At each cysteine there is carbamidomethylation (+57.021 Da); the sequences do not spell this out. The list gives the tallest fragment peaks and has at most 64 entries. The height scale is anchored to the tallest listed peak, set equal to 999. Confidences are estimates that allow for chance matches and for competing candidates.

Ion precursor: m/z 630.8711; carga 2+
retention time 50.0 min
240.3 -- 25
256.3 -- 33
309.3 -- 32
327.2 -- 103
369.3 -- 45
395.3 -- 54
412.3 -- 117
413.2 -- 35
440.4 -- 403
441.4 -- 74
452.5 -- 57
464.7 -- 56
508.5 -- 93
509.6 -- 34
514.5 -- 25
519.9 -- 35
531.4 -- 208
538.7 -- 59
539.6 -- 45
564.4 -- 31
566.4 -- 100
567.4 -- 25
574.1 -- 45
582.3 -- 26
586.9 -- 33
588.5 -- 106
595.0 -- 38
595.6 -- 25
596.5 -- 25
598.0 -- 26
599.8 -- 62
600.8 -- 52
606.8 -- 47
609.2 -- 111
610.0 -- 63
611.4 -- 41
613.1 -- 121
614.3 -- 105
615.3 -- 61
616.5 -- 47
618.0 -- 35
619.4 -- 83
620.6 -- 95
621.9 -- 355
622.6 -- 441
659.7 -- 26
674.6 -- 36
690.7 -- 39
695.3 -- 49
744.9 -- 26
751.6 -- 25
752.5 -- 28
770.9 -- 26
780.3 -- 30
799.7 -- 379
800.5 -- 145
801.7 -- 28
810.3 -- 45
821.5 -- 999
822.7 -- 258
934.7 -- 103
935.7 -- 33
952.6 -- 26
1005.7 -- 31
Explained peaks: 566.4 = y5, 821.5 = y8, 1005.7 = y10, 256.3 = b3, 327.2 = b4, 440.4 = b5, 752.5 = b9, 952.6 = b11, 619.4 = y6-H2O, 412.3 = a5, 596.5 = a7, 934.7 = y9 or b11-H2O, 621.9 = precursor-H2O²⁺, 441.4 = b5 isotope, 567.4 = y5 isotope, 822.7 = y8 isotope
Rank 1: ALAALPSAGSLQR(+6)
Estimated probability: 0.99
Mods: a heavy SILAC label on R13 | Elemental formula: C48[13C]6H95N17O17 | Calculated mass: 1259.7293 Da | Backbone bonds with an ion: 6 of 12 | Protein match: Protein scribble homolog (Scrib, Q80U72) | Taxon: Mus musculus | Neutral mass: 1259.728 Da | Order not shown by the fragments: A1-A3, P6-A8, S10-L11, Q12-R13

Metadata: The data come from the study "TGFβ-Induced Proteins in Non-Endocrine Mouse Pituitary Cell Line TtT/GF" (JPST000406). Species sampled: Mus musculus. Sample details: strain: TtT/GF; material: cultured cells; silac mix: vehicle (light) and SB431542 TGFβ receptor I inhibitor (heavy); fraction: fraction 15. Digested with trypsin. Spectra from LTQ Orbitrap. Expect fragment mass errors of up to 0.5 m/z.